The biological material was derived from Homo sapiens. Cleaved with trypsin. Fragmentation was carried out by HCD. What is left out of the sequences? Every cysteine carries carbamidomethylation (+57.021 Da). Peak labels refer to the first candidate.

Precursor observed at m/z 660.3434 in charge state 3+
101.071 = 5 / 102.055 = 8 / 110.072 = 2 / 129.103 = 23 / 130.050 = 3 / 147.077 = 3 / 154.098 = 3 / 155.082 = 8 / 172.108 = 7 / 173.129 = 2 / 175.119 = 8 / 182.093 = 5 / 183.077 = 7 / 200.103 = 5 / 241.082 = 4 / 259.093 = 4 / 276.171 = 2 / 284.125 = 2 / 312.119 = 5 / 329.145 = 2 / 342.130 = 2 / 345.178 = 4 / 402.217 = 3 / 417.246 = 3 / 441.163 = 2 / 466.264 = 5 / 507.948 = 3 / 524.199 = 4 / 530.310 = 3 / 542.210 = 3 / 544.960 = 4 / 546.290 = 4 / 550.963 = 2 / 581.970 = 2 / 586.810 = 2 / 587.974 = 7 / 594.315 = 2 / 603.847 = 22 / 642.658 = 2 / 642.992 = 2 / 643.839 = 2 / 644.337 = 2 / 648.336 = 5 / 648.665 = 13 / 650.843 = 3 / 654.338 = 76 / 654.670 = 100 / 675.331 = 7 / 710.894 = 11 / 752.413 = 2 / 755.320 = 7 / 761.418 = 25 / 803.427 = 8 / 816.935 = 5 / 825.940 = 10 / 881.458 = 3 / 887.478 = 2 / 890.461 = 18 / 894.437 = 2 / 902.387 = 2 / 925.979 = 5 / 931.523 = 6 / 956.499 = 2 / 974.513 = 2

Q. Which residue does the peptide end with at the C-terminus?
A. R (arginine).

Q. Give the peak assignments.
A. y1 +R (175.119) | y3 +LE (417.246) | y4 +E (546.290) | y5 +E (675.331) | y6 +K (803.427) | y6^2+ (402.217) | y7 +K (931.523) | y7^2+ (466.264) | y8^2+ +K (530.310) | y9^2+ +F (603.847) | y11^2+ +VD (710.894) | y12^2+ +T (761.418) | y13^2+ +E (825.940) | y13^3+ (550.963) | y14^2+ +E (890.461) | y15^2+ +A (925.979) | b2 +QA (200.103) | b3 +E (329.145) | y12-H2O^2+ (752.413) | y13-H2O^2+ (816.935) | y14-H2O^2+ (881.458) | b2-H2O (182.093) | b2-NH3 (183.077) | b3-NH3 (312.119) | b4-NH3 (441.163) | b5-NH3 (542.210) | b7-H2O (755.320) | b8-H2O (902.387) | b11-H2O^2+ (643.839) | b11-NH3^2+ (644.337) | b15-NH3^2+ (894.437) | a1 (101.071) | a2 (172.108) | precursor-H2O^3+ (654.338) | precursor-NH3^3+ (654.670) | internal EE-H2O (241.082) | internal EE (259.093) | internal FK (276.171) | Imm-E (102.055)

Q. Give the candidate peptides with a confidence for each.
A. QAEETVDFKKKEELER
Match confidence: confident